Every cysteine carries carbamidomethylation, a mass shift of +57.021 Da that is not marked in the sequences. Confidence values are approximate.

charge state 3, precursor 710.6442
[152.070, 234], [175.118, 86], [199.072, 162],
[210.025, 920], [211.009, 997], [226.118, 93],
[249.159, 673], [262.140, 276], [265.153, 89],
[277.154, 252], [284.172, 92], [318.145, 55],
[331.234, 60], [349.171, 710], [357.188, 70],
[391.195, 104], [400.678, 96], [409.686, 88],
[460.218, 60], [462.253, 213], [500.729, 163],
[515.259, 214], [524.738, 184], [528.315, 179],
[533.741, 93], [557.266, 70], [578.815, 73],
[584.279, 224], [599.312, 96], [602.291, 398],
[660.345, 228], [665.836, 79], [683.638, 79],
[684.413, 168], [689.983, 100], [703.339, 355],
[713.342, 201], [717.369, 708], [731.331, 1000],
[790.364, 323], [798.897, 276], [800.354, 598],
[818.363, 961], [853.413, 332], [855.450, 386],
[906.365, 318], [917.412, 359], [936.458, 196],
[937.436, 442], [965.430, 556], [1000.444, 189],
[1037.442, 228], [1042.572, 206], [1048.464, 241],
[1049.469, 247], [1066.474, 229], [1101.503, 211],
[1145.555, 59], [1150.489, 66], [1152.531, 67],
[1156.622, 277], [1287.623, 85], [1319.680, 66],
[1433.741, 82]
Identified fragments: y2 = 262.140; y3 = 349.171; b3 = 357.188; b8-H2O²⁺ = 400.678; b8²⁺ = 409.686; y4 = 462.253; b5 = 515.259; b10-H2O²⁺ = 524.738; b10²⁺ = 533.741; b6-H2O = 584.279; y5 = 599.312; b6 = 602.291; a7 = 703.339; b7 = 731.331; a8 = 790.364; b8-H2O = 800.354; b8 = 818.363; y8-CH4SO = 853.413; y8 = 917.412; a9 = 937.436; b9 = 965.430; y9-CH4SO = 1000.444; b10-H2O = 1048.464; b10-NH3 = 1049.469; b10 = 1066.474; y10-CH4SO = 1101.503
Ranked matches:
  RAETGSESFTM(+15.99)GM(+15.99)NHLSDK 99%
PTMs: oxidation on M11 and oxidation on M13
Precursor mass error: -2.2 ppm
Share of listed intensity explained: 51%
Protein match: Cystein proteinase inhibitor protein salarin (salarin, Q70SU8)
Position in protein: 234-252
Organism: Salmo salar
Neutral mass: 2128.911 Da
Residues the ladder does not order: R1-E3, T4-G5, G12-N14, D18-K19

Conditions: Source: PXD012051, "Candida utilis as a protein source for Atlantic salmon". The sample is from Salmo salar. Recorded for this sample: material: blood plasma. Cleaved with trypsin. The mass spectrometer used for acquisition was Q Exactive.